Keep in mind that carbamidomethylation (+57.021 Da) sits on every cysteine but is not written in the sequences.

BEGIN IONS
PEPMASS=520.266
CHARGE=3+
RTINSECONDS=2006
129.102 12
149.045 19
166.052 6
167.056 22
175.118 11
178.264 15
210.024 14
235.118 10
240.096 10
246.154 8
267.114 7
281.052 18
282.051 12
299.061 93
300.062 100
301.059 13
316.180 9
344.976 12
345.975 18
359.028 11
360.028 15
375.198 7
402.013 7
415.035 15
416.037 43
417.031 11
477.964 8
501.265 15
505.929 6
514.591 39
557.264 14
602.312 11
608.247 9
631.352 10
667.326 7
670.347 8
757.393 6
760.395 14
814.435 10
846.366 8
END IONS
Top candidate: [Carbamyl]-REEVLEEGAKEAR
Confidence: 0.50
Observed mass: 1557.776 Da
Peak assignments:
* 175.118 = y1 +R
* 246.154 = y2 +A
* 375.198 = y3 +E
* 631.352 = y6 +GAK
* 316.180 = y6²⁺
* 760.395 = y7 +E
* 557.264 = b4
* 670.347 = b5 +L
* 514.591 = precursor-NH3³⁺

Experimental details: The biological material was derived from Mus musculus. Experimental condition: material: brain; time: adult; extract: 80S ribosome (monosome) proteins. Proteolysis was carried out with trypsin. Precursors were fragmented using HCD; instrument: Orbitrap Fusion Lumos.